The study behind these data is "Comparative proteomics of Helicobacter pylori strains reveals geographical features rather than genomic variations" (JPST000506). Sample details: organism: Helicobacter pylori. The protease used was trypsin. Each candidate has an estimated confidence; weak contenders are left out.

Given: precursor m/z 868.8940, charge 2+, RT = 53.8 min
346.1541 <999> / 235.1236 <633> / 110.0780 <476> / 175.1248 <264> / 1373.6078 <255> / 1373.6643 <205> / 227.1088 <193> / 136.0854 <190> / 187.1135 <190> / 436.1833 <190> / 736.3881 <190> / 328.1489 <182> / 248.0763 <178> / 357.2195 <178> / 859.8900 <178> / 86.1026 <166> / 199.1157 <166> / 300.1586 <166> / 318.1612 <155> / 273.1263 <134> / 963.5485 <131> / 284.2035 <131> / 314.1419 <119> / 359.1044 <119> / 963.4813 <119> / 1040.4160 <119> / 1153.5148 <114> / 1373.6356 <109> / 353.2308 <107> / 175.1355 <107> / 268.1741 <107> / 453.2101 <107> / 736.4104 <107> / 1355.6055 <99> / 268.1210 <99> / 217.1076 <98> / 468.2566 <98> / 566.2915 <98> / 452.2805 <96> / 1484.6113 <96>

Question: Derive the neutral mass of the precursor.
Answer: It is 1735.773 Da, since (m/z − 1.00728) × 2 gives that value.

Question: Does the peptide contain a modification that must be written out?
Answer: Yes, the peptide has carbamidomethylation on C5.

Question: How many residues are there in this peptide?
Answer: 14 residues.

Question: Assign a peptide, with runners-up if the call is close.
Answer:
* HPESC(+57.02)YNLGIIYDR | 99%

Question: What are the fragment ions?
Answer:
346.1541  b3-H2O+
235.1236  b2+
175.1248  y1+
1373.6643  y11+
227.1088  internal-PE
436.1833  y3-NH3+
736.3881  y6+
248.0763  internal-SC(+57.02)
859.8900  precursor-H2O++
273.1263  y2-NH3+
963.5485  y8+
284.2035  internal-LGI
314.1419  internal-PES
1040.4160  b9-H2O+
1153.5148  b10-H2O+
453.2101  y3+
1355.6055  y11-H2O+
217.1076  b2-H2O+
566.2915  y4+

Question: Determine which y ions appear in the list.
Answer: y1, y3, y4, y6, y8 and y11.